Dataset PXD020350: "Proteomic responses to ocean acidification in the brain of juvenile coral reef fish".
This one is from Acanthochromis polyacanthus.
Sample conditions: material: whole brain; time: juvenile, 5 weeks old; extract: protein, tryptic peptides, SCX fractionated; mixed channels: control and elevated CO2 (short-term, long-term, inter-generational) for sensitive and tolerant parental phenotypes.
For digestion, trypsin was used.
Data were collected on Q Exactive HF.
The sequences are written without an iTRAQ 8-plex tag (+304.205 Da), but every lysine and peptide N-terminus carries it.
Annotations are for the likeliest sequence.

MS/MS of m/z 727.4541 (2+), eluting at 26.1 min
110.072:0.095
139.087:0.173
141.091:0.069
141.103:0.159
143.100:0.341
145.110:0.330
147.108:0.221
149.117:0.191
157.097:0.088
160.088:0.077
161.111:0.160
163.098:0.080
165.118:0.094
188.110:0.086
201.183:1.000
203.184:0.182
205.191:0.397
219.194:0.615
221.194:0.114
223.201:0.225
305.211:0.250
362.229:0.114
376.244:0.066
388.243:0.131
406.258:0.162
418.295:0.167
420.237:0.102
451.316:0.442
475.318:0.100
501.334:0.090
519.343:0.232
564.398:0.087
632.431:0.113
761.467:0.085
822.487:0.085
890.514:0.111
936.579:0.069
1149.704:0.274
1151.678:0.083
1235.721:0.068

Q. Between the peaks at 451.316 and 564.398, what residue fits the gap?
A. Peak-to-peak difference 113.082; matches leucine or isoleucine (L/I), residue mass 113.084.

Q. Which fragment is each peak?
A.
- y1 +K, 451.316
- y2 +L, 564.398
- y4 +EE, 822.487
- b1 +T, 406.258
- b2 +L, 519.343
- b3 +I, 632.431
- b4 +E, 761.467
- b5 +E, 890.514
- b2-18, 501.334
- tag ion, 305.211

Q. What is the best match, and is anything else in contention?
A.
  TLIEELK, good, 95%